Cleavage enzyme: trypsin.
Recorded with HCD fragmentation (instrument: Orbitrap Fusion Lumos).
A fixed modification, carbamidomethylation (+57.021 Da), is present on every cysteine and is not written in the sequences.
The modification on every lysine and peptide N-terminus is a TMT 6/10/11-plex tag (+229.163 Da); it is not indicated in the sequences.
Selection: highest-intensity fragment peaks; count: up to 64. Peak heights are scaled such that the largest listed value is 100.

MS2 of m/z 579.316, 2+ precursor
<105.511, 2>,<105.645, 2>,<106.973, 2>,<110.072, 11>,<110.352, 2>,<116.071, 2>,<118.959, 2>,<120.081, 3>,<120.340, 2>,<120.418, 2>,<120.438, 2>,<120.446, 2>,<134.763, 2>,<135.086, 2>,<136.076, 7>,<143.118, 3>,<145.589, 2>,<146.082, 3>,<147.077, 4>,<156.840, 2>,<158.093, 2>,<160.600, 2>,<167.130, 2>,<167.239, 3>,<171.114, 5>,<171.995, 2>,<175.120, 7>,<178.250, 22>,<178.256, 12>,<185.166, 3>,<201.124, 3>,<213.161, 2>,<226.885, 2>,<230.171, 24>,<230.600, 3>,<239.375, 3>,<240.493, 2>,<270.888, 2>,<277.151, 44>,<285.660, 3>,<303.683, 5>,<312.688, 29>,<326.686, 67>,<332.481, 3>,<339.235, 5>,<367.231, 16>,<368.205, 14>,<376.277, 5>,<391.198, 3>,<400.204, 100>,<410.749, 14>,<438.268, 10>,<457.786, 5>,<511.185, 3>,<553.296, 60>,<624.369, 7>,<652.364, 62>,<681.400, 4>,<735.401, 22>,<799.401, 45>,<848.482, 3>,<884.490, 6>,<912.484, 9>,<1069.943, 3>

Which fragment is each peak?
ion	m/z
y2 +AG	147.077
b1 +H	367.231
b2 +A	438.268
b3 +D	553.296
b4 +V	652.364
b4++	326.686
b5 +M(+15.99)	799.401
b5++	400.204
b6 +I	912.484
b5-CH4SO	735.401
b5-H2O++	391.198
b6-CH4SO	848.482
a1	339.235
a4	624.369
a6	884.490
int(VA-CO)	143.118
int(VA)	171.114
int(IV-CO)	185.166
int(IV)	213.161
Imm-H	110.072
cleaved tag	230.171

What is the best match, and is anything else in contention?
HADVM(+15.99)IVAG 0.99

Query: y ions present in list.
y2.

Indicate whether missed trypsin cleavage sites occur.
None were missed.

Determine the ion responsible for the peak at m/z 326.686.
m/z 326.686 is assigned as b4++, that is, the first 4 residues (HADV), charge 2+.